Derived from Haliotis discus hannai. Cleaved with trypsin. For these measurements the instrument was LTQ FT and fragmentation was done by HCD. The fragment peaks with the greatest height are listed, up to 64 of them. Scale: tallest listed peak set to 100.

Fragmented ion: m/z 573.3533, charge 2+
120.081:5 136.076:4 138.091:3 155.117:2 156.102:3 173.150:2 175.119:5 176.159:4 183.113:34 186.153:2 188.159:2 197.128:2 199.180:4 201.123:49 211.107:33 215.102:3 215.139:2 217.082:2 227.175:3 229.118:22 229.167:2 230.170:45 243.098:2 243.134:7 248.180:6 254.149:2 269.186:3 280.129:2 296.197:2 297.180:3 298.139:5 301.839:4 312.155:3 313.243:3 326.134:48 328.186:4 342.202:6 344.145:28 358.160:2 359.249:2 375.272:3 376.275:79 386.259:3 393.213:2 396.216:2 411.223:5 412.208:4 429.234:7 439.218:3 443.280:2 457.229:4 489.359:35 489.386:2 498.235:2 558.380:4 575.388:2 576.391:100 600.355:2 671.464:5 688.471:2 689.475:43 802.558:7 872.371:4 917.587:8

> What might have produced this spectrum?
* EVDLLSLK[TMT6plex]: near certain, 99%

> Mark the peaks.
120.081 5 unassigned
136.076 4 unassigned
138.091 3 unassigned
155.117 2 unassigned
156.102 3 unassigned
173.150 2 unassigned
175.119 5 unassigned
176.159 4 unassigned
183.113 34 unassigned
186.153 2 unassigned
188.159 2 unassigned
197.128 2 unassigned
199.180 4 internal LL-CO
201.123 49 a2
211.107 33 b2-H2O
215.102 3 internal VD
215.139 2 unassigned
217.082 2 unassigned
227.175 3 internal LL
229.118 22 b2
229.167 2 unassigned
230.170 45 tag ion
243.098 2 unassigned
243.134 7 unassigned
248.180 6 unassigned
254.149 2 unassigned
269.186 3 unassigned
280.129 2 unassigned
296.197 2 unassigned
297.180 3 unassigned
298.139 5 unassigned
301.839 4 unassigned
312.155 3 unassigned
313.243 3 unassigned
326.134 48 b3-H2O
328.186 4 internal VDL
342.202 6 internal DLL
344.145 28 b3
358.160 2 unassigned
359.249 2 y1-NH3
375.272 3 unassigned
376.275 79 y1
386.259 3 unassigned
393.213 2 unassigned
396.216 2 unassigned
411.223 5 unassigned
412.208 4 unassigned
429.234 7 a4
439.218 3 b4-H2O
443.280 2 unassigned
457.229 4 b4
489.359 35 y2
489.386 2 unassigned
498.235 2 unassigned
558.380 4 y3-H2O
575.388 2 unassigned
576.391 100 y3
600.355 2 unassigned
671.464 5 y4-H2O
688.471 2 unassigned
689.475 43 y4
802.558 7 y5
872.371 4 unassigned
917.587 8 y6

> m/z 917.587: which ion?
m/z 917.587 represents y6, namely the last 6 residues (DLLSLK), charge 1+.

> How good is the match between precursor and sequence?
The calculated value is m/z 573.3526, and the resulting error is +1.2 ppm.